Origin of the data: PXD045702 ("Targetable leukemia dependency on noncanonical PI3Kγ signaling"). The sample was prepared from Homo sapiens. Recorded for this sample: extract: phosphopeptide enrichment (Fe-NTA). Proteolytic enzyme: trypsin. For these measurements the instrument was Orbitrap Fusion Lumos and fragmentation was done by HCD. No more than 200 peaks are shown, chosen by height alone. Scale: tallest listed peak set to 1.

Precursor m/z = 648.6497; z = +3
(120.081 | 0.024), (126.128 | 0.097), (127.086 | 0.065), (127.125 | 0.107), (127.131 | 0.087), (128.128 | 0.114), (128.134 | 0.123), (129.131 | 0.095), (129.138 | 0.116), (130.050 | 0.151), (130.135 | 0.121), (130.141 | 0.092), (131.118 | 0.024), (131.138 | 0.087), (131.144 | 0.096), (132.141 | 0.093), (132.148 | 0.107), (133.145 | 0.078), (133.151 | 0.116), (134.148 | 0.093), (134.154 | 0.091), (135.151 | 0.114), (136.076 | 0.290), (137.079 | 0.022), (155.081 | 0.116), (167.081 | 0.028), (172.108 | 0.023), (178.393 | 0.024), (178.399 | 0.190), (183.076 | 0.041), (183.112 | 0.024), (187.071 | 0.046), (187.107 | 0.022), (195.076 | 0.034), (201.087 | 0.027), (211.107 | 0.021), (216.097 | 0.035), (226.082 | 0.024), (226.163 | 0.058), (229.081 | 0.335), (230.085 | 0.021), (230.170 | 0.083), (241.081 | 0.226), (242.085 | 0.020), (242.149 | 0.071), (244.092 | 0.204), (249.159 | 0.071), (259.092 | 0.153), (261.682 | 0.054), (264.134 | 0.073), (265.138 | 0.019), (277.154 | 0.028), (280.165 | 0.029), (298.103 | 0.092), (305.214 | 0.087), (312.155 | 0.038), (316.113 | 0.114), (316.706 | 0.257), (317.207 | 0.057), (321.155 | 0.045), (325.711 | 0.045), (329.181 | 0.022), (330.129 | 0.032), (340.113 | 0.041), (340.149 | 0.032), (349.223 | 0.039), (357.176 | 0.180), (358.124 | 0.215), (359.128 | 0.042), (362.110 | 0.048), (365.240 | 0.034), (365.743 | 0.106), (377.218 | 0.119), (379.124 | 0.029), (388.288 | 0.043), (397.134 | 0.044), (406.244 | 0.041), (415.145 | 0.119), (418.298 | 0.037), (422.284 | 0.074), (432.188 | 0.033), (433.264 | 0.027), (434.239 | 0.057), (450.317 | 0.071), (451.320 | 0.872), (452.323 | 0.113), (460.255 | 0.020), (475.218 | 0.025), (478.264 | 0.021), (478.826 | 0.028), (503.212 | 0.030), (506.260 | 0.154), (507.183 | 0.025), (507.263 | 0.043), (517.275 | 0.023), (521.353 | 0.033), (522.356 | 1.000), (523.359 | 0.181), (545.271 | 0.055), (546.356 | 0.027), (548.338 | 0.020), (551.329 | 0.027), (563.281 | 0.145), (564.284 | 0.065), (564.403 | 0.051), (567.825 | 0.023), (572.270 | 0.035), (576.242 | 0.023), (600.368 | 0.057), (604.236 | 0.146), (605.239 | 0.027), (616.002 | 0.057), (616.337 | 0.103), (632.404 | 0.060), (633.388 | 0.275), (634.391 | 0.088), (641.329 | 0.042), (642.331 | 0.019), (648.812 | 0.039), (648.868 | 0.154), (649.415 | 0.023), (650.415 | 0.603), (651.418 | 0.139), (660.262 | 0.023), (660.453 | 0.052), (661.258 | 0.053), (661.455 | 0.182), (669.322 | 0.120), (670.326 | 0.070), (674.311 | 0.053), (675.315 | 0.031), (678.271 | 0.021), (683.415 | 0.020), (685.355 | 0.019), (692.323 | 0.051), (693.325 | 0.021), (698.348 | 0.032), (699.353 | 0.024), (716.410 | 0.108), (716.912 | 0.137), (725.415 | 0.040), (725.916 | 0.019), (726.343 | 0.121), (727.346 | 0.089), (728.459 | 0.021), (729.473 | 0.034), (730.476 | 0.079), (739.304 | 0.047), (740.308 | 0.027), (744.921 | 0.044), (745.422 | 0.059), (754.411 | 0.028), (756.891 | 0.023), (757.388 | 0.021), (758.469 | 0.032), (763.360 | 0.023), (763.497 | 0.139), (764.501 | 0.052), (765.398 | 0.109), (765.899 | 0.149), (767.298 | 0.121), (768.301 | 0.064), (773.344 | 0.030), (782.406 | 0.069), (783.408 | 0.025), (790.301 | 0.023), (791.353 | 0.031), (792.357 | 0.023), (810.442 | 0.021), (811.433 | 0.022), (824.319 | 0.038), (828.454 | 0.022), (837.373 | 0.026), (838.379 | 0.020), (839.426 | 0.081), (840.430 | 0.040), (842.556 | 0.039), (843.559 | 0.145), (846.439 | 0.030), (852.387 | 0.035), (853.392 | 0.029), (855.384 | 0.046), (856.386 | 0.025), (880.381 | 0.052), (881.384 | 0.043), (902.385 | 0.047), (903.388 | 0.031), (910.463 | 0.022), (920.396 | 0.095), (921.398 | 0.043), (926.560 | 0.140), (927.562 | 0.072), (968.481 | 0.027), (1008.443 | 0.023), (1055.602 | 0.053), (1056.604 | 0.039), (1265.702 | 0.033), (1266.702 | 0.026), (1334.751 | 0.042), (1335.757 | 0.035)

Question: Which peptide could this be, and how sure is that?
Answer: [+42.0106]-GEEGPPS[+79.9663]LEYIQAK[+304.2071] - 0.99

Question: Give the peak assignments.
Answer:
tag reporter: 126.128
internal GP-28: 127.086
tag reporter: 127.125
tag reporter: 127.131
tag reporter: 128.128
tag reporter: 128.134
tag reporter: 129.131
tag reporter: 129.138
tag reporter: 130.135
tag reporter: 130.141
tag reporter: 131.138
tag reporter: 131.144
tag reporter: 132.141
tag reporter: 132.148
tag reporter: 133.145
tag reporter: 133.151
tag reporter: 134.148
tag reporter: 134.154
tag reporter: 135.151
imm Y: 136.076
imm Y iso1: 137.079
internal GP: 155.081
internal EG: 187.071
a2: 201.087
y1^2: 226.163
b2: 229.081
b2 iso1: 230.085
internal EE-18: 241.081
internal EE-18 iso1: 242.085
internal IQ: 242.149
internal YI-28: 249.159
internal EE: 259.092
y2^2: 261.682
internal YI: 277.154
internal EEG-18: 298.103
tag ion: 305.214
internal EEG: 316.113
y3^2: 325.711
a3: 330.129
b3-18: 340.113
b3: 358.124
b3 iso1: 359.128
internal PPS[+79.9663]: 362.110
b4-18: 397.134
b4: 415.145
y1: 451.320
y1 iso1: 452.323
internal PS[+79.9663]LE: 507.183
y2: 522.356
y2 iso1: 523.359
internal PPS[+79.9663]LE: 604.236
internal PPS[+79.9663]LE iso1: 605.239
y3-18: 632.404
y3-17: 633.388
y3-17 iso1: 634.391
y3: 650.415
y3 iso1: 651.418
b7-98: 678.271
y10-98^2: 716.410
y10-98^2 iso1: 716.912
y11-98^2: 744.921
y11-98^2 iso1: 745.422
y10-17^2: 756.891
y10-17^2 iso1: 757.388
y4: 763.497
y4 iso1: 764.501
y10^2: 765.398
y10^2 iso1: 765.899
internal PPS[+79.9663]LEY: 767.298
internal PPS[+79.9663]LEY iso1: 768.301
b8-98: 791.353
b8-98 iso1: 792.357
b9-98: 920.396
b9-98 iso1: 921.398
y5: 926.560
y5 iso1: 927.562
y6: 1055.602
y6 iso1: 1056.604
y9-98: 1334.751
y9-98 iso1: 1335.757